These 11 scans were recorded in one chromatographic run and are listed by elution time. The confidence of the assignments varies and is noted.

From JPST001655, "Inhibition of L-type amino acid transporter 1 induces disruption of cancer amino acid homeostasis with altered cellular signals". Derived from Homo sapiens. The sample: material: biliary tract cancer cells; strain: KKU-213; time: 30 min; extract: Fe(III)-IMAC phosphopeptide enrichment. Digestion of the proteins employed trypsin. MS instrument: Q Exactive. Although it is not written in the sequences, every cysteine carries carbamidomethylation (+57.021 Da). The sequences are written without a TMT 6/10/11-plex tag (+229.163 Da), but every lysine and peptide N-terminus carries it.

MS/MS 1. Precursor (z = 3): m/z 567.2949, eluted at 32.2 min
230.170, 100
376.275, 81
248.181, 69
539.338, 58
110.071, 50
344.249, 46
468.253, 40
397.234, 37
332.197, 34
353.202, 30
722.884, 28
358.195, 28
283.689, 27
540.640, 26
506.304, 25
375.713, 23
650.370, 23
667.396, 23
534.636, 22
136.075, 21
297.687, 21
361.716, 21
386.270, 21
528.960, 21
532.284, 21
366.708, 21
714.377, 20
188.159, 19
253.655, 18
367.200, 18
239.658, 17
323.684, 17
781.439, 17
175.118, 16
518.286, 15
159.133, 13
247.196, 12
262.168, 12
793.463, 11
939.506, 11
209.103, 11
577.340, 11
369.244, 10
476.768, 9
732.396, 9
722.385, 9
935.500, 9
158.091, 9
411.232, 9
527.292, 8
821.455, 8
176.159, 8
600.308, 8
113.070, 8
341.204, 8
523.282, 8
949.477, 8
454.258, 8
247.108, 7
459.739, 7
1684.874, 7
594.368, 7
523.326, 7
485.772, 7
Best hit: RHAS[+79.9663]SANQYK (highly likely)
Taxon: Homo sapiens
Precursor neutral mass: 1698.863 Da
Peak assignments: imm H at 110.07, imm Y at 136.08, int. HA at 209.10, intact tag at 230.17, b2-NH3^2 at 253.66, b2^2 at 262.17, b3^2 at 297.69, b4-H3PO4^2 at 332.20, b5-H3PO4^2 at 375.71, y1 at 376.28, b1 at 386.27, b6-H3PO4^2 at 411.23, b7-H3PO4^2 at 468.25, b2-NH3 at 506.30, b2 at 523.33, b8-H3PO4^2 at 532.28, precursor-H3PO4^3 at 534.64, y2 at 539.34, b3-NH3 at 577.34, b3 at 594.37, y3-NH3 at 650.37, y3 at 667.40, y4 at 781.44, b6-H3PO4 at 821.46, b7-H3PO4 at 935.50, y6 at 939.51

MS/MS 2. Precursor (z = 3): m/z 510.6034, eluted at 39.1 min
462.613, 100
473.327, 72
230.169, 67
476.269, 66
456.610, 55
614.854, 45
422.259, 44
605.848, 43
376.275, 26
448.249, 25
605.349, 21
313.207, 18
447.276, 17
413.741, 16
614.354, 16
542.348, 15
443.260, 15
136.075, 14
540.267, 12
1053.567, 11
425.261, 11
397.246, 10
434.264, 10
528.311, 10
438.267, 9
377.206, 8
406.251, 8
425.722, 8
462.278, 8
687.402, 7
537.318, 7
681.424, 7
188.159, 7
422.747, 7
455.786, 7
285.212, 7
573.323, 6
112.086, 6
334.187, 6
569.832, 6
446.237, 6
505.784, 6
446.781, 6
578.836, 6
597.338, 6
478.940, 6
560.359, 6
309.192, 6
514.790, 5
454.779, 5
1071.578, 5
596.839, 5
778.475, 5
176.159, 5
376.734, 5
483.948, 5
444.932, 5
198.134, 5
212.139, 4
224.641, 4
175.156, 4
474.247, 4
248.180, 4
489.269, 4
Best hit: M[+15.9949]YPPRS[+79.9663]PK (almost certain)
Taxon: Homo sapiens
Precursor neutral mass: 1528.788 Da
Peak assignments: imm R-NH3 at 112.09, imm Y at 136.08, intact tag at 230.17, y1 at 376.28, b1 at 377.21, y6-H3PO4^2 at 446.78, y2 at 473.33, b2-CH4SO at 476.27, precursor-CH4SO^3 at 489.27, y7-H3PO4^2 at 528.31, b2 at 540.27, y3-H3PO4 at 542.35, b3-CH4SO at 573.32

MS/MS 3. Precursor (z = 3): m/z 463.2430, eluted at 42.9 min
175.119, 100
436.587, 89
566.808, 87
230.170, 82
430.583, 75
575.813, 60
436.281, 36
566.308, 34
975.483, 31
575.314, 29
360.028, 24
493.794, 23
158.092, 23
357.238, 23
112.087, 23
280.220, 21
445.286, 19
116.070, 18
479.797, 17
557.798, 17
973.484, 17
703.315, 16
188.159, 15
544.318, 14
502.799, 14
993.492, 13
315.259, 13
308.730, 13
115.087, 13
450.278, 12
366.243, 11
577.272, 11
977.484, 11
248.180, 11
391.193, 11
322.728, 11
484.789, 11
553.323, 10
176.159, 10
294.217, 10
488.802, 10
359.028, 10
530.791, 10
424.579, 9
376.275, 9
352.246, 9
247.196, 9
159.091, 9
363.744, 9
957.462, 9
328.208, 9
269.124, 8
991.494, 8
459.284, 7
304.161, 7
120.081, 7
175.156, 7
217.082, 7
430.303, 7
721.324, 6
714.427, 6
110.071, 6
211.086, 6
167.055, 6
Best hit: KGS[+79.9663]WSER (almost certain)
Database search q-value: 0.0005
Taxon: Homo sapiens
Precursor neutral mass: 1386.707 Da
Peak assignments: imm R-NH3 at 112.09, y1-NH3 at 158.09, imm W at 159.09, y1 at 175.12, intact tag at 230.17, b1^2 at 294.22, y2 at 304.16, b2^2 at 322.73, b3-H3PO4^2 at 357.24, y3 at 391.19, precursor-H3PO4^3 at 430.58, b4-H3PO4^2 at 450.28, b5-H3PO4^2 at 493.79, y4 at 577.27, y6-H3PO4 at 703.32

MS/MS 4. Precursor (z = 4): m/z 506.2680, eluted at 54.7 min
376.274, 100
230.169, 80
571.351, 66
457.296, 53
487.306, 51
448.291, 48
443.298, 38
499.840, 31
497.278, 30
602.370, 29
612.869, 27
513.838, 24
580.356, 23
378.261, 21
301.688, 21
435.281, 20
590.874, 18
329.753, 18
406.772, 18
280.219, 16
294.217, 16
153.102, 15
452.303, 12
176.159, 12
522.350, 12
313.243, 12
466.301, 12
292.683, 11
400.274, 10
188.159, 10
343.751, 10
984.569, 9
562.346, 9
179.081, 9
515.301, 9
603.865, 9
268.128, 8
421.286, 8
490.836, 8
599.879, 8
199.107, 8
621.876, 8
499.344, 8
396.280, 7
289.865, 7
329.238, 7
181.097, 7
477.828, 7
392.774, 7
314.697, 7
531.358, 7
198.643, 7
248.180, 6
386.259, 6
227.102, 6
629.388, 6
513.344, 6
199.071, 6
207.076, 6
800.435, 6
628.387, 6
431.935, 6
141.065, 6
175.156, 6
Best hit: KVS[+79.9663]GTLDT[+79.9663]PEK (almost certain)
Taxon: Homo sapiens
Precursor neutral mass: 2021.043 Da
Peak assignments: int. PE-CO at 199.11, int. PE at 227.10, intact tag at 230.17, y3-H2O^2 at 292.68, b1^2 at 294.22, y3^2 at 301.69, b2^2 at 343.75, y1 at 376.27, b3-H3PO4^2 at 378.26, b4-H3PO4^2 at 406.77, b5-H3PO4^2 at 457.30, y2-H2O at 487.31, b5-H2O^2 at 497.28, b6-H3PO4^2 at 513.84, b7-H3PO4^2 at 571.35, y3 at 602.37, y5-H3PO4 at 800.44

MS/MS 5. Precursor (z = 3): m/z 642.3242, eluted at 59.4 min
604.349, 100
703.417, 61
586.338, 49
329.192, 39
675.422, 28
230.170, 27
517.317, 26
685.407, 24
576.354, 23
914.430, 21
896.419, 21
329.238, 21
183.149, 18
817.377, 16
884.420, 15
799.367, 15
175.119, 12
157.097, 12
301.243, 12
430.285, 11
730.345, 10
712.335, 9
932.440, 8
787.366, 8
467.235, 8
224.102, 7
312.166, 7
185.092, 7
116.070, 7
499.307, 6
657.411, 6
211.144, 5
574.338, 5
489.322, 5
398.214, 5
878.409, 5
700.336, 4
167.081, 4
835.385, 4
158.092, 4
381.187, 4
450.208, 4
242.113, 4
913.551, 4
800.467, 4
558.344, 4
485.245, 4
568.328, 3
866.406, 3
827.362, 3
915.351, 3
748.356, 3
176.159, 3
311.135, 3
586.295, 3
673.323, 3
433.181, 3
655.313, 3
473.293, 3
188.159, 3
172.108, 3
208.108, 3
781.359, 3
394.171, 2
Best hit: VTSSVPLPSGSTSS[+79.9663]PGR (highly likely)
Taxon: Homo sapiens
Precursor neutral mass: 1923.951 Da
Peak assignments: int. PS-CO at 157.10, y1-NH3 at 158.09, int. PS-H2O at 167.08, y1 at 175.12, int. PL-CO at 183.15, int. PS at 185.09, int. PL at 211.14, int. PSG-H2O at 224.10, intact tag at 230.17, int. PSG at 242.11, a1 at 301.24, y3-NH3 at 312.17, y3 at 329.19, b1 at 329.24, y4-H3PO4 at 398.21, b2 at 430.29, y5-H3PO4 at 485.25, a3 at 489.32, b3-H2O at 499.31, b3 at 517.32, a4 at 576.35, y6-H3PO4 at 586.30, b4-H2O at 586.34, b4 at 604.35, y7-H3PO4 at 673.32, a5 at 675.42, b5-H2O at 685.41, b5 at 703.42, y8-H3PO4 at 730.35, b6 at 800.47, y9-H3PO4 at 817.38, b7 at 913.55, y10-H3PO4 at 914.43, y9 at 915.35

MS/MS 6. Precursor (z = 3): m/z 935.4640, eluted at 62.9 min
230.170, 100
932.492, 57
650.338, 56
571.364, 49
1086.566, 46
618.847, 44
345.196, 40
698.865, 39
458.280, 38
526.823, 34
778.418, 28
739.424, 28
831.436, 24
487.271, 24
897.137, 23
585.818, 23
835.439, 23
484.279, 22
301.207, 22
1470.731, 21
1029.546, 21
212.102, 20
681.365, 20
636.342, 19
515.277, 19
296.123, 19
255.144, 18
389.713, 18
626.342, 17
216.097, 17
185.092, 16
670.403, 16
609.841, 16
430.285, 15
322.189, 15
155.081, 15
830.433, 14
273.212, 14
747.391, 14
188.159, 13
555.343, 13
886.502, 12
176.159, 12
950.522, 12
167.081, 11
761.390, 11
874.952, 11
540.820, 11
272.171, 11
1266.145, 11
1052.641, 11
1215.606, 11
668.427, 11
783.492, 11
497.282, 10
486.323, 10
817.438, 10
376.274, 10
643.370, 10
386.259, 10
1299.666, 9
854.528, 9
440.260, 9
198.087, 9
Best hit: AADRLPNLSS[+79.9663]PSAEGPPGPPSGPAPR (more likely than not) or AADRLPNLS[+79.9663]SPSAEGPPGPPSGPAPR (less likely)
Taxon: Homo sapiens
Precursor neutral mass: 2803.370 Da
Peak assignments (first sequence): int. GP at 155.08, int. PS-H2O at 167.08, int. PS at 185.09, int. PN at 212.10, intact tag at 230.17, y2-NH3 at 255.14, y2 at 272.17, a1 at 273.21, b1 at 301.21, b4^2 at 322.19, y8^2 at 389.71, y4 at 440.26, b7^2 at 484.28, b3 at 487.27, y5 at 497.28, y11^2 at 515.28, b8^2 at 540.82, b10-H3PO4^2 at 618.85, b4-NH3 at 626.34, b4 at 643.37, y7 at 681.37, b5-NH3 at 739.42, y8-NH3 at 761.39, y8 at 778.42, y9 at 835.44, y10 at 932.49, b7-NH3 at 950.52, y11 at 1029.55, y12 at 1086.57, y13 at 1215.61, y16 at 1470.73

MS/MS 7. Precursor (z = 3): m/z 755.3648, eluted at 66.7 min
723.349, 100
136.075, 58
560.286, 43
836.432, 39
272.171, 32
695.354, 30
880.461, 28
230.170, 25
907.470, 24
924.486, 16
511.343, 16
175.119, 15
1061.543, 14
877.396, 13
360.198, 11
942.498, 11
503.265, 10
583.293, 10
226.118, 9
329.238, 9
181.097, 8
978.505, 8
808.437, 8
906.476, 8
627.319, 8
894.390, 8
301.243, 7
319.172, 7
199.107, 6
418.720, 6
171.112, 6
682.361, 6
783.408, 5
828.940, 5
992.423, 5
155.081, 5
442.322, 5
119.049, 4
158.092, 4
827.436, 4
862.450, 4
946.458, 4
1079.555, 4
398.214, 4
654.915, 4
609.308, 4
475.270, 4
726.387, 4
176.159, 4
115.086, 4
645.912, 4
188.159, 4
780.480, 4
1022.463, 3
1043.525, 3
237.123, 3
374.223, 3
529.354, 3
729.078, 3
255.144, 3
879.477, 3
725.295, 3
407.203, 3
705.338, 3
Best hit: GSEGYLAATYPTVGQTS[+79.9663]PR (highly likely) or GSEGYLAATYPTVGQT[+79.9663]SPR (less likely)
Taxon: Homo sapiens
Precursor neutral mass: 2263.073 Da
Peak assignments (first sequence): imm Y at 136.08, y1-NH3 at 158.09, int. PT-CO at 171.11, y1 at 175.12, int. PT-H2O at 181.10, int. PT at 199.11, intact tag at 230.17, y2-NH3 at 255.14, y2 at 272.17, b2 at 374.22, a3 at 475.27, b3 at 503.27, b4 at 560.29, y6-H3PO4 at 627.32, a5 at 695.35, b5-H2O at 705.34, b5 at 723.35, y6 at 725.30, y7-H3PO4 at 726.39, a6 at 808.44, y8-H3PO4 at 827.44, b6 at 836.43, a7 at 879.48, b7 at 907.47, y9-H3PO4 at 924.49, b8 at 978.51, y9 at 1022.46, b9-H2O at 1061.54, b9 at 1079.56

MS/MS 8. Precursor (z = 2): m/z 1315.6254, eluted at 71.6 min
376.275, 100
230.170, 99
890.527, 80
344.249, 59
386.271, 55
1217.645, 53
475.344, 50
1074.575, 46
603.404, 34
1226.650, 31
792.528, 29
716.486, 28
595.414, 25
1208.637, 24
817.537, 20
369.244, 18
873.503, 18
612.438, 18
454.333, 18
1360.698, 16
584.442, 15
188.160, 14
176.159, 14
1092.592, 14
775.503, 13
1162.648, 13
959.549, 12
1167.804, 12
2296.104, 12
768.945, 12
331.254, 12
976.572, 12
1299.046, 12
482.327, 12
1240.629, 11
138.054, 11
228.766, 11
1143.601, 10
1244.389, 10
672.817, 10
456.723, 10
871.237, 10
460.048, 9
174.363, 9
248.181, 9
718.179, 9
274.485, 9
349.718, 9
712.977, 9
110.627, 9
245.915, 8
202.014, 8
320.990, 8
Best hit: RIIYDS[+79.9663]DS[+79.9663]ESEETLQVK (highly likely)
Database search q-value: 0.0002
Taxon: Homo sapiens
Precursor neutral mass: 2629.236 Da
Peak assignments: intact tag at 230.17, y1 at 376.28, b1 at 386.27, y2 at 475.34, b2-NH3 at 482.33, a3 at 584.44, b3-NH3 at 595.41, y3 at 603.40, b3 at 612.44, y4 at 716.49, b4 at 775.50, y5 at 817.54, b5-NH3 at 873.50, b5 at 890.53, b6-H3PO4 at 959.55, b7-H3PO4 at 1074.58, y8 at 1162.65

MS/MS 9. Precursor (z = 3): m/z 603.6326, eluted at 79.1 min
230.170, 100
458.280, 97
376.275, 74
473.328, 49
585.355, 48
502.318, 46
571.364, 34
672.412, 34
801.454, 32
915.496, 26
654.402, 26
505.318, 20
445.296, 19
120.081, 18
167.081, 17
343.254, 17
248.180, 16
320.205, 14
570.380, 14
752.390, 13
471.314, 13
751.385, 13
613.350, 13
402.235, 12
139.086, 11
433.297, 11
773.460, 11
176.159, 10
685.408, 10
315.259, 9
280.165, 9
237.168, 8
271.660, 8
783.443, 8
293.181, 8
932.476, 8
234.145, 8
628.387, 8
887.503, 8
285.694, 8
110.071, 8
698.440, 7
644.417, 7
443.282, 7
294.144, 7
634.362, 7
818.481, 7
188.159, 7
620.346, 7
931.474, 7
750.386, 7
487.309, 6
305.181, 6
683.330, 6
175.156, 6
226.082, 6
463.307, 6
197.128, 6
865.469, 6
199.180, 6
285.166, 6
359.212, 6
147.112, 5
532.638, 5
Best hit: LDLTENLT[+79.9663]GS[+79.9663]K (almost certain)
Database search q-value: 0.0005
Taxon: Homo sapiens
Precursor neutral mass: 1807.876 Da
Peak assignments: intact tag at 230.17, a1 at 315.26, b1 at 343.25, y1 at 376.28, y2-H3PO4 at 445.30, b2 at 458.28, y3-H3PO4 at 502.32, b3 at 571.36, a4 at 644.42, b4-H2O at 654.40, b4 at 672.41, y4-H3PO4 at 683.33, a5 at 773.46, b5-H2O at 783.44, b5 at 801.45, a6 at 887.50, b6 at 915.50

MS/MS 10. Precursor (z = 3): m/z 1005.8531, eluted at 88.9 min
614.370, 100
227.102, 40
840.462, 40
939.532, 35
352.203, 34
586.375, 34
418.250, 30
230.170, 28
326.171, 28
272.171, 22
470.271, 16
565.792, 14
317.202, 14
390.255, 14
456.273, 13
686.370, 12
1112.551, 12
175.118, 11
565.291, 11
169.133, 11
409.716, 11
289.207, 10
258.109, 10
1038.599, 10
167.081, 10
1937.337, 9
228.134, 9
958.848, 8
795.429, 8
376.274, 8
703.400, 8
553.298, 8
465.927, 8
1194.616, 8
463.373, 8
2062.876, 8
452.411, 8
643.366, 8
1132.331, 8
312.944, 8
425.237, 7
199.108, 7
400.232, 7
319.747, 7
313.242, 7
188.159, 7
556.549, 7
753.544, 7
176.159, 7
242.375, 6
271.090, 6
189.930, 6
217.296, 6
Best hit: STPVPEVVQELPLTS[+79.9663]PVDDFRQPR (highly likely) or STPVPEVVQELPLT[+79.9663]SPVDDFRQPR (less likely)
Taxon: Homo sapiens
Precursor neutral mass: 3014.537 Da
Peak assignments (first sequence): y1 at 175.12, int. TP at 199.11, int. PE at 227.10, int. VQ at 228.13, intact tag at 230.17, int. QE at 258.11, y2 at 272.17, a1 at 289.21, b1 at 317.20, int. VPE at 326.17, y5^2 at 352.20, a2 at 390.26, y3 at 400.23, y6^2 at 409.72, b2 at 418.25, int. VPEV at 425.24, int. PEVVQ at 553.30, y9^2 at 565.29, y9^2+i at 565.79, a4 at 586.38, b4 at 614.37, y5-NH3 at 686.37, y5 at 703.40, b6 at 840.46, b7 at 939.53, b8 at 1038.60, y9-NH3 at 1112.55

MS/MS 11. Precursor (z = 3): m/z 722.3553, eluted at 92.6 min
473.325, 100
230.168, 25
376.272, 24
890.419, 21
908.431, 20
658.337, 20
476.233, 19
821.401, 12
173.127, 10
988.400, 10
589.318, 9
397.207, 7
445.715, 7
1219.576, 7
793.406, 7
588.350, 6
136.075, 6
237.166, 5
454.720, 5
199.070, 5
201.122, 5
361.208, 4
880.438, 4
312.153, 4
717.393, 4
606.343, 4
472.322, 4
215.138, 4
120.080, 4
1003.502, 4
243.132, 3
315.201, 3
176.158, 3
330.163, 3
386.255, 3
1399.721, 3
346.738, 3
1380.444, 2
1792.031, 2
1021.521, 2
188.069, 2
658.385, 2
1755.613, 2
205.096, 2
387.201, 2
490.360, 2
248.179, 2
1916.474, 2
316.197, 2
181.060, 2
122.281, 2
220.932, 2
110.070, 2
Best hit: MDLS[+79.9663]YSLESIEDPK (highly likely)
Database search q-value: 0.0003
Taxon: Homo sapiens
Precursor neutral mass: 2164.044 Da
Peak assignments: imm Y at 136.08, int. SL-CO at 173.13, int. SL at 201.12, int. LE-CO at 215.14, intact tag at 230.17, y2^2 at 237.17, int. LE at 243.13, int. SLE-H2O at 312.15, int. SLE at 330.16, b1 at 361.21, y1 at 376.27, y2 at 473.33, b2 at 476.23, y3 at 588.35, b3 at 589.32, b4-H3PO4 at 658.34, y4 at 717.39, b5-H3PO4 at 821.40, b6-H3PO4 at 908.43, b6-H2O at 988.40, b7-H3PO4 at 1021.52